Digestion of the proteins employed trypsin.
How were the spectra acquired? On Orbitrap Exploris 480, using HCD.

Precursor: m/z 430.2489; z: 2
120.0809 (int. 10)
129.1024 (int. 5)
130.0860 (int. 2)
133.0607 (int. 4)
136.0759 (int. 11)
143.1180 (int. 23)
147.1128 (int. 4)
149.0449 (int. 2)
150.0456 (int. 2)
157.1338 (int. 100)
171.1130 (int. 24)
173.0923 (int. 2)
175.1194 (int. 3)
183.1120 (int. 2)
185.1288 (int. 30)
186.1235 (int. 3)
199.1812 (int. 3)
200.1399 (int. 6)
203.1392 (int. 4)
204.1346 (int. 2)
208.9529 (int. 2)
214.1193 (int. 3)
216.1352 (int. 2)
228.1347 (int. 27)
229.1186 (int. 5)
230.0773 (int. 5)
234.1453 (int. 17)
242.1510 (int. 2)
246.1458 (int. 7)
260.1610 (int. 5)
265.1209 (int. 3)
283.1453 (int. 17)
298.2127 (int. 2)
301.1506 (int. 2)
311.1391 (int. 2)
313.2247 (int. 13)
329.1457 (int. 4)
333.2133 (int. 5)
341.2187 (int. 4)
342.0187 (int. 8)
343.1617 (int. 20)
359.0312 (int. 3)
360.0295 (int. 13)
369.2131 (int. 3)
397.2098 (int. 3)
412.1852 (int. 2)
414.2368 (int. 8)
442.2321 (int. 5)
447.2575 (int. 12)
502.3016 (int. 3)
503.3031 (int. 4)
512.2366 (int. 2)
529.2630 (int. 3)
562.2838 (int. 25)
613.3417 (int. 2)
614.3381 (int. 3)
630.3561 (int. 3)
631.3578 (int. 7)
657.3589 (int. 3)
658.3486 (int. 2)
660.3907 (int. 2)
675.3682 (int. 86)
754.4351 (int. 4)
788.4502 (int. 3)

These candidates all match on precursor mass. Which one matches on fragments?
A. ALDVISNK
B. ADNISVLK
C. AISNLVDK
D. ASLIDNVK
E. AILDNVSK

E

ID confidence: confident
Matched peaks: 129.1024 -> y(1)-H2O; 130.0860 -> y(1)-NH3; 147.1128 -> y(1); 157.1338 -> a(2); 185.1288 -> b(2); 186.1235 -> internal NV-CO; 214.1193 -> internal NV; 216.1352 -> y(2)-H2O; 229.1186 -> internal LD; 230.0773 -> internal DN; 234.1453 -> y(2); 298.2127 -> b(3); 301.1506 -> internal NVS; 329.1457 -> internal DNV; 333.2133 -> y(3); 343.1617 -> internal LDN; 442.2321 -> internal LDNV; 447.2575 -> y(4); 562.2838 -> y(5); 657.3589 -> y(6)-H2O; 675.3682 -> y(6); 788.4502 -> y(7)